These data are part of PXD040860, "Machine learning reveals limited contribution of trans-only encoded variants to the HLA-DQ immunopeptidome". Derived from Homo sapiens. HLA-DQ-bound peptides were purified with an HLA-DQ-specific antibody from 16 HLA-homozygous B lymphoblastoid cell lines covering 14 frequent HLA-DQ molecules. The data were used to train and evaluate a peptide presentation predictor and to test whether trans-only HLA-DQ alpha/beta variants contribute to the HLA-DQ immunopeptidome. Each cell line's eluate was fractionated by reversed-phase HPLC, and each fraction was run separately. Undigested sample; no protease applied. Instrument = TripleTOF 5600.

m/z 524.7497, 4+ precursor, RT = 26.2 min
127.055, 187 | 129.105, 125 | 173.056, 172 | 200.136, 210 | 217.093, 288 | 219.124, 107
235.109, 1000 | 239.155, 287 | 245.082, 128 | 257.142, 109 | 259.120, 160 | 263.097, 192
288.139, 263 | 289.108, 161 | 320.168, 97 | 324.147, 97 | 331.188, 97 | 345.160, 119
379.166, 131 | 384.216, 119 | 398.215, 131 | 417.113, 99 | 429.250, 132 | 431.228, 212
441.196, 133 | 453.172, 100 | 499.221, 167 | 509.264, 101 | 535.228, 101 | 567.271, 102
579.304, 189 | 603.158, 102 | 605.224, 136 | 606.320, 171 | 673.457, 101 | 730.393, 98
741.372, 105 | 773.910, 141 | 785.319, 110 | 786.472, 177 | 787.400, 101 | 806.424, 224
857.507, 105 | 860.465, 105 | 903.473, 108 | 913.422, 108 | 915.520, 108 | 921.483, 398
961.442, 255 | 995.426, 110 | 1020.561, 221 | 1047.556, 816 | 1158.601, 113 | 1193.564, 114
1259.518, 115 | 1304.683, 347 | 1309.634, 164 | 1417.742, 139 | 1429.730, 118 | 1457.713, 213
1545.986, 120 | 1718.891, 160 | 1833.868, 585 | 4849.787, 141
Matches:
1. DFDGDEIFHVDMAKKETV	near certain
Theoretical neutral mass: 2094.9568 Da; Intensity explained: 34%; Bonds covered: 9 of 17; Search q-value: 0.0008; Species: Homo sapiens; Measured neutral mass: 2094.970 Da; Stretches of unproven order: D1-F2, G4-D5, M12-V18
Fragment matches:
| m/z | ion |
|---|---|
| 235.11 | a(2) |
| 263.10 | b(2) |
| 331.19 | internal MAK |
| 398.22 | internal IFH |
| 579.30 | y(10) 2+ |
| 773.91 | y(13) 2+ |
| 806.42 | y(7) |
| 903.47 | y(8)-H2O |
| 921.48 | y(8) |
| 1020.56 | y(9) |
| 1304.68 | y(11) |
| 1417.74 | y(12) |
| 1718.89 | y(15) |
| 1833.87 | y(16) |